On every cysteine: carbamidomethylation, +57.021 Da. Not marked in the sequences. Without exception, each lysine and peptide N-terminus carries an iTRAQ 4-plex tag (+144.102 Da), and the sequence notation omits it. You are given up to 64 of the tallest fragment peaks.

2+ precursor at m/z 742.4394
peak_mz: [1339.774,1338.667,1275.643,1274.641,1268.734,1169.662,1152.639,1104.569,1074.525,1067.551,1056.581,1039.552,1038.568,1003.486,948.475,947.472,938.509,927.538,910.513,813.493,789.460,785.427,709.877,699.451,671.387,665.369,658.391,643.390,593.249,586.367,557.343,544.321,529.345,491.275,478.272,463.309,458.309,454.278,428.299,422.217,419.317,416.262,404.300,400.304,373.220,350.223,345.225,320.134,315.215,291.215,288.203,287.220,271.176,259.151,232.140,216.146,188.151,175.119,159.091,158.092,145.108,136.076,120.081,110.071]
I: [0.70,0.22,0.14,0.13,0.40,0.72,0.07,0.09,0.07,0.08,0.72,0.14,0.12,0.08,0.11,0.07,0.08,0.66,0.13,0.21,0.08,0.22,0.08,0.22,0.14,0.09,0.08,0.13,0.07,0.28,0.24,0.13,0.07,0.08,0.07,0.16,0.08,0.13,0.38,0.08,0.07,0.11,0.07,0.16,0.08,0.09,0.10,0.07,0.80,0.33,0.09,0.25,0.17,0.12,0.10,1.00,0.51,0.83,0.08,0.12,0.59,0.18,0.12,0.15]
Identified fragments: y1 +R (175.119); y2 +L (288.203); y4 +AV (458.309); y5 +A (529.345); y6 +G (586.367); y7 +L (699.451); y8 +N (813.493); y9 +N (927.538); y10 +E (1056.581); y11 +L (1169.662); y12 +V (1268.734); b1 +A (216.146); b2 +V (315.215); b3 +L (428.299); b4 +E (557.343); b5 +N (671.387); b6 +N (785.427); y1-NH3 (158.092); y2-NH3 (271.176); y9-NH3 (910.513); y10-H2O (1038.568); y10-NH3 (1039.552); y11-NH3 (1152.639); b8-NH3 (938.509); a1 (188.151); a2 (287.220); a3 (400.304); a5 (643.390); tag ion (145.108)
Best hit: AVLENNLGAAVLR - very high
Formula: C62[13C]3H114N19[15N]O19
Theoretical neutral mass: 1482.8640 Da
Precursor mass error: +0.2 ppm
Intensity explained: 68%
From protein: Methionine adenosyltransferase 2 subunit beta (Mat2b, Q99LB6)
Measured neutral mass: 1482.864 Da
Residues the ladder does not order: A10-V11

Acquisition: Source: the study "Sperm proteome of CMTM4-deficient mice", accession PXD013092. Material from Mus musculus was analysed. Recorded for this sample: material: sperm; itraq mix: Cmtm4 knockout and wild type. Digest: trypsin. The instrument in this experiment was Q Exactive.